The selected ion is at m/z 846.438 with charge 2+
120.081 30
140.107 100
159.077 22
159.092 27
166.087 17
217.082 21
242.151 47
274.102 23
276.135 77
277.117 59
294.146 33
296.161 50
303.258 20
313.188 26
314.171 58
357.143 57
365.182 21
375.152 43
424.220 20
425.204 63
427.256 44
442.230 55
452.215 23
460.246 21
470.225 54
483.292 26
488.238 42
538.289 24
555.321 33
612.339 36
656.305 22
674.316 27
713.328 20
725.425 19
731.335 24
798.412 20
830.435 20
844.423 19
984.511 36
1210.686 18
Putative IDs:
#1 SADTLWGIQK[Propionyl]ELQF | 0.90
Mods: propionylation on K10 | Chemical formula: C78H118N18O24 | Monoisotopic mass: 1690.8566 Da | Matched intensity: 54% | Backbone bonds with an ion: 9 of 13 | Source protein: L-lactate dehydrogenase A chain (LDHA, P00338) | Protein positions: 319-332 | Precursor neutral mass: 1690.861 Da
Fragment matches: {"120.081": "imm. F", "159.077": "b2", "159.092": "imm. W", "166.087": "y1", "274.102": "b3", "276.135": "y2-H2O", "277.117": "y2-NH3", "294.146": "y2", "357.143": "b4-H2O", "375.152": "b4", "424.220": "int. QK[Propionyl]E-H2O", "427.256": "int. K[Propionyl]EL", "442.230": "int. QK[Propionyl]E", "470.225": "b5-H2O", "483.292": "int. GIQK[Propionyl]", "488.238": "b5", "656.305": "b6-H2O", "674.316": "b6", "713.328": "b7-H2O", "731.335": "b7", "830.435": "y6-H2O", "844.423": "b8"}

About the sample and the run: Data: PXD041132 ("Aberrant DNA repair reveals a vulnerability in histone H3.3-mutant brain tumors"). The sample originates from Homo sapiens. The sample: strain: U2OS; material: cells (histone gel bands from total extract). Enzyme: trypsin. The instrument was Q Exactive HF, and the fragmentation method was HCD.